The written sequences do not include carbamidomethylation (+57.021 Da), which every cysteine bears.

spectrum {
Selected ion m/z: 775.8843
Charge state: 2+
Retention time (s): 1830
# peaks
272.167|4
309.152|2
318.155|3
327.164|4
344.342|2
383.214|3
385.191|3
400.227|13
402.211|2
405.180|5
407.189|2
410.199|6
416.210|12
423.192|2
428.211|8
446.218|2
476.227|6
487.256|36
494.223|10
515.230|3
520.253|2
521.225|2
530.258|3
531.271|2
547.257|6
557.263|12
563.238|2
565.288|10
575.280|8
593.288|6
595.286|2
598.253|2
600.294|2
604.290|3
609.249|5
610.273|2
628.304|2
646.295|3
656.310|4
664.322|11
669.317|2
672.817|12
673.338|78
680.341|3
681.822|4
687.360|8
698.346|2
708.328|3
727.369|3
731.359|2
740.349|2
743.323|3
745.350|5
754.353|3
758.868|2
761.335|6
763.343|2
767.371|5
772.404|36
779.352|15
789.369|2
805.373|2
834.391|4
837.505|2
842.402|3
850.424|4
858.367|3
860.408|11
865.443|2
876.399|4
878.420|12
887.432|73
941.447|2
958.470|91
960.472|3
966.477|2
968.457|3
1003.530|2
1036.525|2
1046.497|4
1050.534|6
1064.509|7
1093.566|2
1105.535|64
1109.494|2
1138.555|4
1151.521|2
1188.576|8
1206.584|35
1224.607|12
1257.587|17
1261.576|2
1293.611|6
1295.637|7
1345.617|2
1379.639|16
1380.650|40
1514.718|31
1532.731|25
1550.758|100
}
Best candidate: AVSSTFADVWSQPR
Reliability: secure
Close rivals: n/a
Mass error: +1.0 ppm; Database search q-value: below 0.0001; Source protein: Catalase (PDIGIT_LOCUS8068, A0A9W4UIM9); Measured neutral mass: 1549.754 Da; Order taken from the database: P13-R14
Explained peaks:
mz,ion
272.167,y(2)
400.227,y(3)
487.256,y(4)
673.338,y(5)
772.404,y(6)
887.432,y(7)
958.470,y(8)
1105.535,y(9)
1206.584,y(10)
1293.611,y(11)
1380.650,y(12)
740.349,y(13)²⁺
446.218,b(5)
593.288,b(6)
664.322,b(7)
779.352,b(8)
878.420,b(9)
1064.509,b(10)
1151.521,b(11)
656.310,y(5)-NH3
941.447,y(8)-NH3
1188.576,y(10)-H2O
595.286,y(10)-NH3²⁺
681.822,y(12)-H2O²⁺
731.359,y(13)-H2O²⁺
327.164,b(4)-H2O
428.211,b(5)-H2O
575.280,b(6)-H2O
761.335,b(8)-H2O
860.408,b(9)-H2O
1046.497,b(10)-H2O
1261.576,b(12)-H2O
850.424,a(9)
767.371,parent-NH3²⁺
1550.758,parent
407.189,STFA internal

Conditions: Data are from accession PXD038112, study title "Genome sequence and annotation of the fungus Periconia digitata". Species of origin: Periconia digitata. The protease here was trypsin. The measurements were made on timsTOF Pro.